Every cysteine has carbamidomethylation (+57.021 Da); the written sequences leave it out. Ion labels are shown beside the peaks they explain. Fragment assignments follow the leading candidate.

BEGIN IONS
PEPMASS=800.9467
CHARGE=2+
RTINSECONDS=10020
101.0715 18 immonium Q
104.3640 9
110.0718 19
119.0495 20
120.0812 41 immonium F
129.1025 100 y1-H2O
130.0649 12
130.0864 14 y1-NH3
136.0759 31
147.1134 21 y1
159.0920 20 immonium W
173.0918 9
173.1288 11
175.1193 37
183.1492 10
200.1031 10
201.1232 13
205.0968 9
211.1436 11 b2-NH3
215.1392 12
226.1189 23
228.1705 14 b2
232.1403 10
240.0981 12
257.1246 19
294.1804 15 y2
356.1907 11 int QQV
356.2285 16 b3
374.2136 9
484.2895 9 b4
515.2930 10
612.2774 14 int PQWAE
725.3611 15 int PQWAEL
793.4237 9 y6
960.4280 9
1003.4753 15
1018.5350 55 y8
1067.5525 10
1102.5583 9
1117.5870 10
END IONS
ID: VKQQVPQWAELFK, firm, 99%
PTMs: none; Elemental formula: C76H117N19O19; Monoisotopic mass: 1599.8773 Da; Precursor mass error: +1.0 ppm; Matched intensity: 53%; Bonds covered: 7 of 12; Species: Bordetella bronchiseptica; Observed mass: 1599.879 Da; Stretches of unproven order: V1-K2, P6-Q7, W8-L11

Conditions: The biological material was derived from Bordetella bronchiseptica. Sample conditions: material: cells; medium: Stainer-Scholte medium. The proteins underwent trypsin digestion. The peptides were measured on Q Exactive.